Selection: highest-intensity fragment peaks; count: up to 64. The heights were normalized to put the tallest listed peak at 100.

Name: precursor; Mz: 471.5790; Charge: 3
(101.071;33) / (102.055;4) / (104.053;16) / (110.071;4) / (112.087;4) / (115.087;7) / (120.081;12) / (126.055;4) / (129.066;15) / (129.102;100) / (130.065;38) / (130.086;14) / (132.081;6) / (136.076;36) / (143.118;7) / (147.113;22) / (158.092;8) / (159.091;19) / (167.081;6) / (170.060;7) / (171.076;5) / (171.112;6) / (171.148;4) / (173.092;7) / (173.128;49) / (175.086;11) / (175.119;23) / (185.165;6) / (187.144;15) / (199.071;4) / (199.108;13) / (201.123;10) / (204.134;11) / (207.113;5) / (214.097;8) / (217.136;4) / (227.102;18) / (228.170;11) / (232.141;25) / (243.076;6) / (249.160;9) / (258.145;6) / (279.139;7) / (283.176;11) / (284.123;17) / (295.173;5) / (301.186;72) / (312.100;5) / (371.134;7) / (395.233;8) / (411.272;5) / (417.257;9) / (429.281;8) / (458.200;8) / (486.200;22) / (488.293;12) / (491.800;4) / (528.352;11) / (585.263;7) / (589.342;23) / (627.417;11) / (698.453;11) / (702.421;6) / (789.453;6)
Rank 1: ESMLYSLTAGGKR - 99%
PTMs: none
Molecular formula: C60H101N17O20S
Intensity explained: 18%
Bond coverage: 6 of 12
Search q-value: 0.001
Species: Priestia megaterium
Observed mass: 1411.715 Da
Order taken from the database: E1-Y5, G10-K12
Peak assignments:
| m/z | ion |
|---|---|
| 102.06 | a1 |
| 104.05 | immonium M |
| 112.09 | immonium R-NH3 |
| 136.08 | immonium Y |
| 158.09 | y1-NH3 |
| 175.12 | y1 |
| 199.07 | b2-H2O |
| 295.17 | y6 2+ |
| 395.23 | y8 2+ |
| 417.26 | y4 |
| 488.29 | y5 |
| 589.34 | y6 |
| 702.42 | y7 |
| 789.45 | y8 |

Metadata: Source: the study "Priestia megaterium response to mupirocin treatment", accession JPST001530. Biological source: Priestia megaterium NBRC 15308 = ATCC 14581. Recorded for this sample: strain: NBRC 15308 (ATCC 14581). Proteins were proteolysed with trypsin. The instrument was Q Exactive.